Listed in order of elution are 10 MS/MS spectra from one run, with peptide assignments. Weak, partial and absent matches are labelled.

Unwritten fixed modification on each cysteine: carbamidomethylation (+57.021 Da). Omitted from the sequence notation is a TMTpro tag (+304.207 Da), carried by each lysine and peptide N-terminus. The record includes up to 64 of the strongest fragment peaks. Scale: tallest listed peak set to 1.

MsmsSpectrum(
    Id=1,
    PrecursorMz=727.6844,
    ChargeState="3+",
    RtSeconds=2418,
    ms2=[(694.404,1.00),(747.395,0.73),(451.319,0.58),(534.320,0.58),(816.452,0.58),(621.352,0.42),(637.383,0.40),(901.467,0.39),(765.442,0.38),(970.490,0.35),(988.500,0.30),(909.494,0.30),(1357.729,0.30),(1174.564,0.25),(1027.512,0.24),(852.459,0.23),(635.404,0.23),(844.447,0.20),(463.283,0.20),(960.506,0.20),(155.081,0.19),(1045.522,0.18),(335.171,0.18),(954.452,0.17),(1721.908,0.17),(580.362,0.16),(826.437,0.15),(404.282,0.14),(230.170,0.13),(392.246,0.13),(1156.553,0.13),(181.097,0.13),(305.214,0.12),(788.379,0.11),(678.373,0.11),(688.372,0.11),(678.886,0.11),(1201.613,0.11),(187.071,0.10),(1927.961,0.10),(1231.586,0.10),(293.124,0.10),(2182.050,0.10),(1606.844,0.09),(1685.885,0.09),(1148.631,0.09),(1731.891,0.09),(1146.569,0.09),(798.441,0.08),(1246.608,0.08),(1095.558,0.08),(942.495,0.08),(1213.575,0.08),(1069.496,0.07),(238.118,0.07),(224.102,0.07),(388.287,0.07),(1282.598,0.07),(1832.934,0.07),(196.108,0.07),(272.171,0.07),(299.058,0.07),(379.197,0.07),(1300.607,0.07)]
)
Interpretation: SAASGS(ph)PGSGEGSAGGEK
ID confidence: near certain
Calculated mass: 2180.0244 Da
Explained intensity: 55%
Cleavages seen: 12 of 17
Explained peaks:
y4: 694.404
b6-H3PO4: 747.395
y1: 451.319
b3: 534.320
b4: 621.352
y3: 637.383
b8-H3PO4: 901.467
y5: 765.442
b9-H3PO4: 988.500
y7: 909.494
b11-H3PO4: 1174.564
b7-H3PO4: 844.447
b2: 463.283
internal PG: 155.081
b10-H3PO4: 1045.522
y2: 580.362
b1: 392.246
cleaved tag: 305.214
b5: 678.373
internal GE: 187.071
b12-H3PO4: 1231.586
y9: 1095.558

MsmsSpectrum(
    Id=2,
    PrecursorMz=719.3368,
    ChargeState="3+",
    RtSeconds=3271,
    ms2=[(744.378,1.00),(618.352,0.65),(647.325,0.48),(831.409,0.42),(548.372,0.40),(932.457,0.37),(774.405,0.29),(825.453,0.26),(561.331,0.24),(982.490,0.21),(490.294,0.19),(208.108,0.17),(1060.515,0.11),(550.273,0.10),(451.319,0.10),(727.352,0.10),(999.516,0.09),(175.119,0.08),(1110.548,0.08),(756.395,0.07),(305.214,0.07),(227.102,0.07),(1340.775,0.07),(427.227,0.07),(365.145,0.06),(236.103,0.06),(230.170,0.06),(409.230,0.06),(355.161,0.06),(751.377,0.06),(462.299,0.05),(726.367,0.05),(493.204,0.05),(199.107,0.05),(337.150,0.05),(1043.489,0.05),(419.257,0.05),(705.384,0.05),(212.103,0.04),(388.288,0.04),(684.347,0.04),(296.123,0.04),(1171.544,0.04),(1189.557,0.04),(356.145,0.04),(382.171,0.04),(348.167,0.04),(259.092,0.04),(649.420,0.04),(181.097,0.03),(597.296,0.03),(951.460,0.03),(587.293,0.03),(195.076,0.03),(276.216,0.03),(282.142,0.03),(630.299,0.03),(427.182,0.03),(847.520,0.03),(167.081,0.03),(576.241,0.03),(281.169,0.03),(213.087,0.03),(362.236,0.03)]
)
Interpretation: GGAAGSSPEQTS(ph)PPGGAWR isolated at M+2
ID confidence: toss-up
Alternatives: GGAAGSS(ph)PEQTSPPGGAWR isolated at M+2 - long shot
Explained peaks for the first candidate:
b5: 618.352
b7-H2O: 774.405
b4: 561.331
b3: 490.294
y3-NH3 2+: 208.108
y1: 175.119
cleaved tag: 305.214
internal PEQ: 355.161
a3: 462.299
internal PEQ-H2O: 337.150
b2: 419.257
b6: 705.384
internal PGG: 212.103
b1: 362.236

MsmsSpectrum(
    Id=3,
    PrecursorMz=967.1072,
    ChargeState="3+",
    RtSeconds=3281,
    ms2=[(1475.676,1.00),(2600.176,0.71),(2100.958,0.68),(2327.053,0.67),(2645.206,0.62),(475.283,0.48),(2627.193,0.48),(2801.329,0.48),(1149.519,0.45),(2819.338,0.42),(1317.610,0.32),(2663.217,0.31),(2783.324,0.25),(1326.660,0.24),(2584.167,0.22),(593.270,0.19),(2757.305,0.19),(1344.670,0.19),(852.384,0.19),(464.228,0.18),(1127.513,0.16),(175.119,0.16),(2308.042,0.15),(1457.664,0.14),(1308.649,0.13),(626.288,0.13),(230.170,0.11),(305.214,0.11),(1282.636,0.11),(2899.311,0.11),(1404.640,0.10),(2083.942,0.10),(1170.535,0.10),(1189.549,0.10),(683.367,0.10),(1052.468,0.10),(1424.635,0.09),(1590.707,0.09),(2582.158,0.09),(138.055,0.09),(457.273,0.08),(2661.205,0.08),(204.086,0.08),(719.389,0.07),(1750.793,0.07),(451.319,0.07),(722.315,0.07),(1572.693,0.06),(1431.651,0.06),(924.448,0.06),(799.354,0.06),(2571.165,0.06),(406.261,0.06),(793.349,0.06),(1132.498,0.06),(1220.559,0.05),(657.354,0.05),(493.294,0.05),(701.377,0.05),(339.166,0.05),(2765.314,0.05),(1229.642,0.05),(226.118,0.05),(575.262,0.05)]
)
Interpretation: TS(ph)PEPQREN(deam)ASPAPGTTAEEAMSR
ID confidence: very likely
Calculated mass: 2898.3027 Da
Explained intensity: 50%
Cleavages seen: 15 of 23
Explained peaks:
y15: 1475.676
y20: 2100.958
y22: 2327.053
b2-H3PO4: 475.283
y11: 1149.519
y13: 1317.610
b9-H3PO4: 1326.660
y5: 593.270
y4: 464.228
y1: 175.119
y15-H2O: 1457.664
internal PQREN(deam): 626.288
cleaved tag: 305.214
precursor: 2899.311
y14: 1404.640
y20-NH3: 2083.942
y10: 1052.468
b9: 1424.635
y16: 1590.707
b13: 1750.793
y6: 722.315
y16-H2O: 1572.693
b4: 799.354
b1: 406.261
y7: 793.349
y11-NH3: 1132.498
y12: 1220.559
b4-H3PO4: 701.377
internal PQ: 226.118
y11 2+: 575.262

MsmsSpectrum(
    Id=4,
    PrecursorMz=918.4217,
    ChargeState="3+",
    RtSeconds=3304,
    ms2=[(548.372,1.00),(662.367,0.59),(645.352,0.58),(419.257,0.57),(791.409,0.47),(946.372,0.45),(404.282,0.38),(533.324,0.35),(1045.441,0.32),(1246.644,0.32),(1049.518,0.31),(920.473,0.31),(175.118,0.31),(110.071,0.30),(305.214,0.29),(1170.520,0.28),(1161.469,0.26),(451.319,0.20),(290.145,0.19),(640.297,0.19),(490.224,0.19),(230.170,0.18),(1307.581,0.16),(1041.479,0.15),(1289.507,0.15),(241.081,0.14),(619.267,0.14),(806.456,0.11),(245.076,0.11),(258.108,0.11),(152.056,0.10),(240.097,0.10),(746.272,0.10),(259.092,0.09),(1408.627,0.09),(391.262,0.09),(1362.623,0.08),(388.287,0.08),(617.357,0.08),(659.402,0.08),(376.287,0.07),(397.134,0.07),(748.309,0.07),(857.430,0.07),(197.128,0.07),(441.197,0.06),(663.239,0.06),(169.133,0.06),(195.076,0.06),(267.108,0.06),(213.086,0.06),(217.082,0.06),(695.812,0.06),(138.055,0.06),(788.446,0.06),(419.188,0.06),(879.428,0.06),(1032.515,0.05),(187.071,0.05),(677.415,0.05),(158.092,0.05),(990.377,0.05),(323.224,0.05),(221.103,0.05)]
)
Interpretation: NPEPDS(ph)DEHTPVEDEEPK isolated at M+1
ID confidence: near certain
Calculated mass: 2751.2410 Da
Explained intensity: 43%
Cleavages seen: 8 of 17
Explained peaks:
y2: 548.372
b3: 645.352
b1: 419.257
y15-H2O 2+: 1045.441
y8: 1246.644
immonium H: 110.071
cleaved tag: 305.214
b8-H3PO4: 1170.520
y1: 451.319
b9-H3PO4: 1307.581
b7-H3PO4: 1041.479
y4: 806.456
b10-H3PO4: 1408.627
a1: 391.262
a3: 617.357
y3-H2O: 659.402
b5: 857.430
internal PVED: 441.197
y4-H2O: 788.446
y6-H2O: 1032.515
y3: 677.415

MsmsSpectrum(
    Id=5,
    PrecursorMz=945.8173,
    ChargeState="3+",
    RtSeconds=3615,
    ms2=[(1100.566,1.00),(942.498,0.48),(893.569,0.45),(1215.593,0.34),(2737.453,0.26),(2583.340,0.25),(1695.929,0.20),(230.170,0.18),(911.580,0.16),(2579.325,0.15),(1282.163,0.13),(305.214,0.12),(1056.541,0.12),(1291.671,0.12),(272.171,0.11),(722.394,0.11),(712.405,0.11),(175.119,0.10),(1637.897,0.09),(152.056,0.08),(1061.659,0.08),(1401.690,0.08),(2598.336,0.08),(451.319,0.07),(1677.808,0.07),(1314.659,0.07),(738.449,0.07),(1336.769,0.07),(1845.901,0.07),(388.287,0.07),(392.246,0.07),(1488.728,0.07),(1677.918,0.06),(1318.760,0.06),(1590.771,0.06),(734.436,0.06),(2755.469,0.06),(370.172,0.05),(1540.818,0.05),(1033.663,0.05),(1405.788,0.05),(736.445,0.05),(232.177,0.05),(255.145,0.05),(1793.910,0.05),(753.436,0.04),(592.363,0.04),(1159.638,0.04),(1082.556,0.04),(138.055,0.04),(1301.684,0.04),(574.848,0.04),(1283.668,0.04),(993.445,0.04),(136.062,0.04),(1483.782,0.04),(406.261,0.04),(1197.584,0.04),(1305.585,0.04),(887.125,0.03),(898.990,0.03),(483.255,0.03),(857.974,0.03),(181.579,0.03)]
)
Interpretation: SKSPAS(ph)TSSVN(deam)GTPGSQLSTPR
ID confidence: very likely
Calculated mass: 2834.4308 Da
Explained intensity: 53%
Cleavages seen: 10 of 21
Explained peaks:
y11: 1100.566
y9: 942.498
b3-H2O: 893.569
y12: 1215.593
b3: 911.580
cleaved tag: 305.214
y2: 272.171
b9-H3PO4 2+: 712.405
y1: 175.119
b11-H3PO4: 1637.897
b5-H2O: 1061.659
y14: 1401.690
y13: 1314.659
b8-H3PO4: 1336.769
b1: 392.246
y15: 1488.728
internal PGSQ: 370.172
y2-NH3: 255.145
y11-H2O: 1082.556
b6-H3PO4 2+: 574.848
y12-H2O: 1197.584
internal PGSQL: 483.255

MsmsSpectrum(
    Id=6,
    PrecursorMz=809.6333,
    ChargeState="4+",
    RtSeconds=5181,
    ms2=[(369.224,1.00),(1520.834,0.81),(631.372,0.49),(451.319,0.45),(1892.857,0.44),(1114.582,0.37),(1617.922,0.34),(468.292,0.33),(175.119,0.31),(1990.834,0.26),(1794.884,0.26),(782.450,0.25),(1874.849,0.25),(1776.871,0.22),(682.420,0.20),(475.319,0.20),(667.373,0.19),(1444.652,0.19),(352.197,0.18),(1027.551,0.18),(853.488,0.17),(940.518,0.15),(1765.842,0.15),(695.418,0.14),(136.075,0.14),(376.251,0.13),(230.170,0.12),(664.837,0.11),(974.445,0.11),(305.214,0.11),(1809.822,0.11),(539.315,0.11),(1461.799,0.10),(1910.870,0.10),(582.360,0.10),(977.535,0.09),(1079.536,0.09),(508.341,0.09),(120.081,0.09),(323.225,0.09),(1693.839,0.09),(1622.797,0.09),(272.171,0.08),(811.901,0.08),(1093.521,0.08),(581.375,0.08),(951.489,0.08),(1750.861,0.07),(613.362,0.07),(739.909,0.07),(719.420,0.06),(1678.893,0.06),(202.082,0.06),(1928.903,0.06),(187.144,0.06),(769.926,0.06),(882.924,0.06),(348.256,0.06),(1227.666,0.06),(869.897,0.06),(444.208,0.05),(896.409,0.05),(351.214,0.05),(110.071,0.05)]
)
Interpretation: AVSS(ph)PPTS(ph)PRPGS(ph)AATISSSASNIVPPR
ID confidence: likely
Alternatives: AVS(ph)SPPTS(ph)PRPGS(ph)AATISSSASNIVPPR - long shot; AVSS(ph)PPT(ph)SPRPGS(ph)AATISSSASNIVPPR - long shot
Explained peaks for the first candidate:
y3: 369.224
b4-H3PO4: 631.372
y11: 1114.582
y4: 468.292
y1: 175.119
b16-H2O: 1990.834
y7: 782.450
b2: 475.319
b10: 1444.652
y3-NH3: 352.197
y10: 1027.551
y8: 853.488
y9: 940.518
y6: 695.418
b1: 376.251
cleaved tag: 305.214
b15-H3PO4: 1809.822
b16-H3PO4: 1910.870
y2: 272.171
b8-H3PO4: 1093.521
y5: 581.375
internal SN: 202.082
a1: 348.256
y12: 1227.666
b14-H3PO4 2+: 869.897
y3-H2O: 351.214

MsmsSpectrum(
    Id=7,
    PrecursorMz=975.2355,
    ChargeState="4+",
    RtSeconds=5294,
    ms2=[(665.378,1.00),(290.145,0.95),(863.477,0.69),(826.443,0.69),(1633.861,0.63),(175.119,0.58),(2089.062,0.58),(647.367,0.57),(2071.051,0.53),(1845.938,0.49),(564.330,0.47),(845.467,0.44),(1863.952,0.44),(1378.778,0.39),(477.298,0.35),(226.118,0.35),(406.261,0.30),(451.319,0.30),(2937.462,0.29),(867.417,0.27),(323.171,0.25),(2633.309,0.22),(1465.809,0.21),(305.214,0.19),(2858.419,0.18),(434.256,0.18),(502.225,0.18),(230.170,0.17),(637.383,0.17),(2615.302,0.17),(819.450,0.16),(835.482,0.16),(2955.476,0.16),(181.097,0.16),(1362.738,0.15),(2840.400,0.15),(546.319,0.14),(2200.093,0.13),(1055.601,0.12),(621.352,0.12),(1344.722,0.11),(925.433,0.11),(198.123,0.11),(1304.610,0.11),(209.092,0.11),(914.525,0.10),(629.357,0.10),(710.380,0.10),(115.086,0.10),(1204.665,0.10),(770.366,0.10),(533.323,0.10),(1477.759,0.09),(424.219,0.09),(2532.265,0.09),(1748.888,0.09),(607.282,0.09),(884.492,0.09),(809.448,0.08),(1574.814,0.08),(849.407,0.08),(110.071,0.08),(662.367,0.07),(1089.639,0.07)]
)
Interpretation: TASTPTPPQT(ph)GGSLEPQPN(deam)GESPQVAVIIRPDDR
ID confidence: very likely
Calculated mass: 3896.9118 Da
Explained intensity: 75%
Cleavages seen: 15 of 33
Explained peaks:
b4: 665.378
y2: 290.145
b6: 863.477
y15 2+: 826.443
y15-H2O: 1633.861
y1: 175.119
y19: 2089.062
b4-H2O: 647.367
y19-H2O: 2071.051
y17-H2O: 1845.938
b3: 564.330
b6-H2O: 845.467
y17: 1863.952
y12: 1378.778
b2: 477.298
internal PQ: 226.118
b1: 406.261
y28-H3PO4: 2937.462
internal PPQ: 323.171
y13: 1465.809
cleaved tag: 305.214
y4: 502.225
a4: 637.383
y25-H3PO4: 2615.302
a6: 835.482
y27-H3PO4: 2840.400
b3-H2O: 546.319
y20-H2O: 2200.093
internal PQ-CO: 198.123
internal TPPQ: 424.219
y24: 2532.265
y16-H2O: 1748.888
y7: 884.492

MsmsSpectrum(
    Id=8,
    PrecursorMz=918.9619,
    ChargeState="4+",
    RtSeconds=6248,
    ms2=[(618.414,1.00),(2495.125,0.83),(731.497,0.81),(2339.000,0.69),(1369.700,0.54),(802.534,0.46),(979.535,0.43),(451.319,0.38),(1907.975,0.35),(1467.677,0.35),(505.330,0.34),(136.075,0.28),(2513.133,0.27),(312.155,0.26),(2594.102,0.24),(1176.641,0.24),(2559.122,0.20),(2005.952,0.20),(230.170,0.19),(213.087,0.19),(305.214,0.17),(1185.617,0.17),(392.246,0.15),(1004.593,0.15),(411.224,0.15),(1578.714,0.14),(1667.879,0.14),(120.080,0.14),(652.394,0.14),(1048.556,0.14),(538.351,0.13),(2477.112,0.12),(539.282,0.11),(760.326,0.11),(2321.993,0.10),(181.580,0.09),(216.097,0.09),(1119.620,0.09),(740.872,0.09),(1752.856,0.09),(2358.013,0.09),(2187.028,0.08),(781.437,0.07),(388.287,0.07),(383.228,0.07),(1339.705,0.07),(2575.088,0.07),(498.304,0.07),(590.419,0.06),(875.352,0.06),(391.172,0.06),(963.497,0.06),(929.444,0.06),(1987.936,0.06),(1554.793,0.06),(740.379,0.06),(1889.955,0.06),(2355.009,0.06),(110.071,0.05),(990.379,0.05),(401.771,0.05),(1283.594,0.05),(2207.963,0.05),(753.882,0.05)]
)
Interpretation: SLLLADSN(deam)GYTNLPDVVQPSHS(ph)PTENSK
ID confidence: very likely
Calculated mass: 3671.8217 Da
Explained intensity: 66%
Cleavages seen: 18 of 27
Explained peaks:
b3: 618.414
b4: 731.497
y10-H3PO4: 1369.700
b5: 802.534
y6: 979.535
y1: 451.319
y15-H3PO4: 1907.975
y10: 1467.677
b2: 505.330
immonium Y: 136.075
internal PDV: 312.155
b9: 1176.641
y15: 2005.952
internal PD: 213.087
cleaved tag: 305.214
y8-H3PO4: 1185.617
b1: 392.246
b7: 1004.593
internal PDVV: 411.224
y11-NH3: 1578.714
b13: 1667.879
y3: 652.394
y7-H3PO4: 1048.556
y2: 538.351
internal PDVVQ: 539.282
internal TN: 216.097
b8: 1119.620
y4: 781.437
b10: 1339.705
a3: 590.419
y15-H2O: 1987.936
b12: 1554.793
immonium H: 110.071
y8: 1283.594

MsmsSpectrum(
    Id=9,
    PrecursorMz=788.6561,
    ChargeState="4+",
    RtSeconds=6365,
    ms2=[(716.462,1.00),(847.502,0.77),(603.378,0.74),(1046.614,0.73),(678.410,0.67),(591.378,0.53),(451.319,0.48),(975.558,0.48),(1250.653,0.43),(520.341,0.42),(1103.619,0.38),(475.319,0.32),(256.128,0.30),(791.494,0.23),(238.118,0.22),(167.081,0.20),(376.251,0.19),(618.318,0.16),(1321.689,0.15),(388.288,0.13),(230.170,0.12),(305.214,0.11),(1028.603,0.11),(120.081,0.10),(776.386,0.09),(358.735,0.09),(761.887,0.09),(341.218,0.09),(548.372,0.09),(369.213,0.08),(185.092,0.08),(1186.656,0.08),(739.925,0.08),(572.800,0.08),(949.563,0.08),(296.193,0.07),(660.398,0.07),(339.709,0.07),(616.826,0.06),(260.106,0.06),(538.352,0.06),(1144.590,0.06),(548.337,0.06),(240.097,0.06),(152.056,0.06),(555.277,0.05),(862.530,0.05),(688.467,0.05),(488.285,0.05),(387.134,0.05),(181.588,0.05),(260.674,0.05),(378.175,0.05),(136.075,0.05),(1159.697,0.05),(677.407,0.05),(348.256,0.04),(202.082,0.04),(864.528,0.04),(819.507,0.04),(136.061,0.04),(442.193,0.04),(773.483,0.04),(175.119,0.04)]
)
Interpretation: AVQLMQQM(ox)ANSN(deam)GSILPSALSAS(ph)K
ID confidence: very likely
Calculated mass: 3150.5951 Da
Explained intensity: 85%
Cleavages seen: 13 of 23
Explained peaks:
b4: 716.462
b5: 847.502
b3: 603.378
y8-H3PO4: 1046.614
y4-H3PO4: 678.410
y3-H3PO4: 591.378
y1: 451.319
b6: 975.558
b8: 1250.653
y2-H3PO4: 520.341
b7: 1103.619
b2: 475.319
internal PSA: 256.128
y5-H3PO4: 791.494
internal PSA-H2O: 238.118
internal PS-H2O: 167.081
b1: 376.251
y2: 618.318
b9: 1321.689
cleaved tag: 305.214
y4: 776.386
internal VQL: 341.218
internal LPSA: 369.213
internal PS: 185.092
b8-CH4SO: 1186.656
y8 2+: 572.800
y7-H3PO4: 949.563
y3-H3PO4 2+: 296.193
y4-H3PO4 2+: 339.709
internal MQ: 260.106
y8: 1144.590
y6-H3PO4: 862.530
a4: 688.467
y2-H3PO4 2+: 260.674
y9-H3PO4: 1159.697
a1: 348.256
internal NS: 202.082
a5: 819.507

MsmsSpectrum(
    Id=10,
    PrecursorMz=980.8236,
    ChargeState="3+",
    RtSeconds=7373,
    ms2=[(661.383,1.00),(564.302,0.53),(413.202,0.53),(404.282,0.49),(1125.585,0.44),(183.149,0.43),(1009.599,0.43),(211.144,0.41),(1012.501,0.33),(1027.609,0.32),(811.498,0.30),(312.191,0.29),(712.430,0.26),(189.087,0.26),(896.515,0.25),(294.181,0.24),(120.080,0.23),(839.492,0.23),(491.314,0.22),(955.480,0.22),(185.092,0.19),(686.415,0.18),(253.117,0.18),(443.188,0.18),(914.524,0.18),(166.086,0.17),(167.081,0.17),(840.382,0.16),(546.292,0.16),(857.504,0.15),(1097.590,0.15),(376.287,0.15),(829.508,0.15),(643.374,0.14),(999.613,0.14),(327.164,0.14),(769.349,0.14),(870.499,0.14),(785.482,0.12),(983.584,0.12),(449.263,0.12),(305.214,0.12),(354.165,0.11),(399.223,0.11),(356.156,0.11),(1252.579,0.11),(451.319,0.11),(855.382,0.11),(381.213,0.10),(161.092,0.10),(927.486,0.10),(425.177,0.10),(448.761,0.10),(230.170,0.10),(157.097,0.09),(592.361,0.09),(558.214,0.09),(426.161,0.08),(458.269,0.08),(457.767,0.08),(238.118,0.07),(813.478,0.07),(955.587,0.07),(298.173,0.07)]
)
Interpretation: VSTS(ph)PVGLPSIDPSGNSPSAAAPLTSF
ID confidence: very likely
Calculated mass: 2939.4490 Da
Explained intensity: 54%
Cleavages seen: 10 of 26
Explained peaks:
b4-H3PO4: 661.383
y5: 564.302
internal PSID: 413.202
b1: 404.282
b8: 1125.585
b7: 1012.501
b8-H3PO4: 1027.609
internal PLT: 312.191
internal PLT-H2O: 294.181
immonium F: 120.080
b2: 491.314
b6: 955.480
y2: 253.117
internal PSGNS: 443.188
b7-H3PO4: 914.524
y1: 166.086
y5-H2O: 546.292
b6-H3PO4: 857.504
a8: 1097.590
a1: 376.287
internal PSAA: 327.164
cleaved tag: 305.214
y3: 354.165
internal PLTS: 399.223
internal PSGN: 356.156
a6: 927.486
b3: 592.361

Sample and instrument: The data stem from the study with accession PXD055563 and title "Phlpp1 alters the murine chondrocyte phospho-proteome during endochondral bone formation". Derived from Mus musculus. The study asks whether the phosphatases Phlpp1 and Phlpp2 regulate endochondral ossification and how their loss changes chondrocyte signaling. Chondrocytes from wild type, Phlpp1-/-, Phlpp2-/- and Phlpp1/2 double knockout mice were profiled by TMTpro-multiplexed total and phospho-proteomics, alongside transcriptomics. Experimental condition: material: chondrocytes; extract: phosphopeptide enriched (Fe-NTA); fraction: 12. Digest: trypsin. Note that the instrument was Orbitrap Fusion Lumos.